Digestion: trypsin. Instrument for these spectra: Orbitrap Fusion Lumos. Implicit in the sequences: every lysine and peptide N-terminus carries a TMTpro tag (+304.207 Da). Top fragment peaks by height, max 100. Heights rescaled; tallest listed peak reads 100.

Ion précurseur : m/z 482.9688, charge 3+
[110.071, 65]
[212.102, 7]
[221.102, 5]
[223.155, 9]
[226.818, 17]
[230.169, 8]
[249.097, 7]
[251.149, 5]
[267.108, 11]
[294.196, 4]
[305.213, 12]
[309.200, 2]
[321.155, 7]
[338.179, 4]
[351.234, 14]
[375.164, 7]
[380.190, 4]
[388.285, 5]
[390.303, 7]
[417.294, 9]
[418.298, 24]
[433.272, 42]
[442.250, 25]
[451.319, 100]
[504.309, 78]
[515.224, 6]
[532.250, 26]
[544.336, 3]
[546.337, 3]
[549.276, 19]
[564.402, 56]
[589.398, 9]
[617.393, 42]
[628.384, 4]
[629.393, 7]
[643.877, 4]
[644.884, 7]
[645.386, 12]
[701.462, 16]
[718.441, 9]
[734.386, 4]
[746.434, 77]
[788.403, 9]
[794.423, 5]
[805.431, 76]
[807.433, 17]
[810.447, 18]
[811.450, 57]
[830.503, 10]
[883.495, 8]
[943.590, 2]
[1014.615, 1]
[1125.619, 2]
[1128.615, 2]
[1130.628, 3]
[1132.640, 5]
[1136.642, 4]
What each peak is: 451.319 y1 +K; 564.402 y2 +I; 701.462 y3 +H; 351.234 y3 2+; 830.503 y4 +E; 943.590 y5 +I; 1014.615 y6 +A; 433.272 b1 +Q; 504.309 b2 +A; 617.393 b3 +I; 746.434 b4 +E; 883.495 b5 +H; 442.250 b5 2+; 589.398 a3; 718.441 a4; 223.155 HI-CO internal; 249.097 EH-H2O internal; 251.149 HI internal; 267.108 EH internal; 380.190 IEH internal; 110.071 immonium H; 305.213 intact tag
Putative peptide: QAIEHIK (0.99)
Molecular formula: C53[13C]14H113N13[15N]4O17
Error: -0.4 ppm
Backbone bonds with an ion: 6 of 6
Measured neutral mass: 1445.885 Da
Order not fixed by the main ion series: none